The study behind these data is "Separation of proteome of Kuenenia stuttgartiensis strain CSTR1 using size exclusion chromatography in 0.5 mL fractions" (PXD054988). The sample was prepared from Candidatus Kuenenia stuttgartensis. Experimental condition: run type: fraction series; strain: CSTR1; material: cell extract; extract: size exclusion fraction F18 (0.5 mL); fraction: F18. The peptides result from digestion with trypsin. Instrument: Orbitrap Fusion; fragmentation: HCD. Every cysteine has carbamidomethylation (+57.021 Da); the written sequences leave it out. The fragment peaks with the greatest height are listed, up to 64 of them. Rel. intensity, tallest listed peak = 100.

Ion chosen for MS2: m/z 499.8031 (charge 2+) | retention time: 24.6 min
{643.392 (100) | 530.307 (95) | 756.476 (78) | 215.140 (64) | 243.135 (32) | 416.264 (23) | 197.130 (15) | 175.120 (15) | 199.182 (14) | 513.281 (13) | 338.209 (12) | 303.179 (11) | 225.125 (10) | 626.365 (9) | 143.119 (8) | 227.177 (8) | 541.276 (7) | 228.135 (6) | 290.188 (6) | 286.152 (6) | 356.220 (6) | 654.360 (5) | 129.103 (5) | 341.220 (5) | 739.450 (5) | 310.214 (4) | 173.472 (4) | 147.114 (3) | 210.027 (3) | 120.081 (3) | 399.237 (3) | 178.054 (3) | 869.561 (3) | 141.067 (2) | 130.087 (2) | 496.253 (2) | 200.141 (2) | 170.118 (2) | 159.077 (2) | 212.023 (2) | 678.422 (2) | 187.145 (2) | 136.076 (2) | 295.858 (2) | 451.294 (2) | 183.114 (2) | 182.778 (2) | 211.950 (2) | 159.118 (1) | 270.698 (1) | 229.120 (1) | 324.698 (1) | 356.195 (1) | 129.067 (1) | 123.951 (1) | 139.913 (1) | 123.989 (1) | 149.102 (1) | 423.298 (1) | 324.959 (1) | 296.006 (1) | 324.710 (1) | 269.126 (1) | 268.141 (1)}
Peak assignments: 175.120 y(1)+ | 199.182 internal-LL-CO | 200.141 internal-LN-CO | 215.140 a(2)+ | 225.125 b(2)-H2O+ | 227.177 internal-LL | 228.135 internal-LN | 243.135 b(2)+ | 286.152 y(2)-NH3+ | 303.179 y(2)+ | 338.209 b(3)-H2O+ | 341.220 internal-LLN | 356.195 internal-NLQ | 356.220 b(3)+ | 399.237 y(3)-NH3+ | 416.264 y(3)+ | 451.294 b(4)-H2O+ | 513.281 y(4)-NH3+ | 530.307 y(4)+ | 626.365 y(5)-NH3+ | 643.392 y(5)+ | 678.422 b(6)-H2O+ | 739.450 y(6)-NH3+ | 756.476 y(6)+ | 869.561 y(7)+
Sequence: ELLLNLQR
Chance of being right: 0.99
Chemical formula: C44H79N13O13
Error: -0.4 ppm
Share of listed intensity explained: 83%
Bond coverage: 7 of 7
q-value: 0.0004
Source protein: Anhydro-N-acetylmuramic acid kinase (anmK, Q1PWE6)
Order not shown by the fragments: none